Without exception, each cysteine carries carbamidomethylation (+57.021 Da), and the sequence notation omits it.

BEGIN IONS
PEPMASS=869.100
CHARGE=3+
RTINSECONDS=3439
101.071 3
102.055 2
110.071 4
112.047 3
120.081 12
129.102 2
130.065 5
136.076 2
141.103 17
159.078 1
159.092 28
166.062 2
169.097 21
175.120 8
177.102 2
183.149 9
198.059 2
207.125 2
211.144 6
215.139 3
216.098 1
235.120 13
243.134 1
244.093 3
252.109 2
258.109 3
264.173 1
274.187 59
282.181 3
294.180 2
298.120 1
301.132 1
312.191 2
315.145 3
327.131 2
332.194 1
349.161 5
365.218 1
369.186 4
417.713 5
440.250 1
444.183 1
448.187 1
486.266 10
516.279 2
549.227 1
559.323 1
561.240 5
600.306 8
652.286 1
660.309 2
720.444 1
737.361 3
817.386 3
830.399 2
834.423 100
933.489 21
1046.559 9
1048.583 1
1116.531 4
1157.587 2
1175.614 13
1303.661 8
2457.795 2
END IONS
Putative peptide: APLTGFENTANWQEIVPHNPDVR
Confidence: 99%
Mods: none
Matched intensity: 92%
Bond coverage: 15 of 22
Protein: Protease 2 (ptrB, S5ZKZ4)
Location: 333-355
Order not shown by the fragments: A1-P2, T4-G5, F6-N8, T9-N11, P20-D21
What each peak is: {"y_7": 834.423, "y_2": 274.187, "Imm-W": 159.092, "y_8": 933.489, "b_2": 169.097, "a_2": 141.103, "y_10": 1175.614, "y_4-NH3++": 235.120, "Imm-F": 120.081, "y_4": 486.266, "y_9": 1046.559, "PL-CO internal": 183.149, "y_5": 600.306, "y_1": 175.120, "y_11": 1303.661, "PL internal": 211.144, "PHN internal": 349.161, "PHNPD internal": 561.240, "y_7++": 417.713, "y_6++": 369.186, "Imm-H": 110.071, "b_11": 1116.531, "LT internal": 215.139, "QE internal": 258.109, "b_3": 282.181, "y_7-NH3": 817.386, "EN internal": 244.093, "WQ internal": 315.145, "Imm-Q": 101.071, "y_6": 737.361, "HN internal": 252.109, "y_10-H2O": 1157.587, "Imm-E": 102.055, "PHNPDV internal": 660.309, "PLT-H2O internal": 294.180, "PLT internal": 312.191, "NPD internal": 327.131, "PLTGF internal": 516.279, "b_8": 830.399, "b_4-H2O": 365.218, "NT internal": 216.098, "EI internal": 243.134, "b_5": 440.250, "NW internal": 301.132, "b_3-H2O": 264.173}

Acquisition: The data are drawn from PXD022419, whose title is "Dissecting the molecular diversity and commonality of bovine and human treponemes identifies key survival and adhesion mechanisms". Experimental condition: organism: Treponema pedis; material: cell pellet. The peptides come from proteins digested with trypsin. Data were collected on Q Exactive.